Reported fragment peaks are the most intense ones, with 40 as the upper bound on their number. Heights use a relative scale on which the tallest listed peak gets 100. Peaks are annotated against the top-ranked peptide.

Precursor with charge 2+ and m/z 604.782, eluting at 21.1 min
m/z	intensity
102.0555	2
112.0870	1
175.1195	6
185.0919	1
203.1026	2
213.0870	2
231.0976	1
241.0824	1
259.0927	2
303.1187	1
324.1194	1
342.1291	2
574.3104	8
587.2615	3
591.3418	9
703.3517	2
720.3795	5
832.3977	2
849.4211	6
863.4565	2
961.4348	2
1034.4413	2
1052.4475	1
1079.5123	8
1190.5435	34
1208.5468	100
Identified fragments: y1 +R at 175.12, y4 +PYR at 591.34, y5 +E at 720.38, y6 +E at 849.42, y8 +TE at 1079.51, b2 +ET at 231.10, b8 at 1034.44, y4-17 at 574.31, y5-17 at 703.35, y6-17 at 832.40, y7-17 at 961.43, b2-18 at 213.09, b3-18 at 342.13, a1 at 102.06, a2 at 203.10, imm(R-17) at 112.09
Putative peptide: ETEEEPYRR, confident, 99%
Modifications: none; Calculated monoisotopic mass: 1207.5469 Da; Matched intensity: 28%; Backbone bonds with an ion: 6 of 8; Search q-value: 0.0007; Source protein: Metaxin-1 (MTX1, Q13505); Location: 409-417; Organism: Homo sapiens; Stretches of unproven order: P6-R8

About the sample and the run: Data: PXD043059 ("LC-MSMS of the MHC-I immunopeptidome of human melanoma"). The sample was sourced from Homo sapiens. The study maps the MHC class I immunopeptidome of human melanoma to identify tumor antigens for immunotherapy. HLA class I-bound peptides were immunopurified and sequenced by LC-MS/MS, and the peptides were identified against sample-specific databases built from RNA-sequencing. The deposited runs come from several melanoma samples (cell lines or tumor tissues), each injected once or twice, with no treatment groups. Sample conditions: extract: MHC class I immunoprecipitated peptides. Enzyme: none (no digestion step). For these measurements the instrument was orbitrap.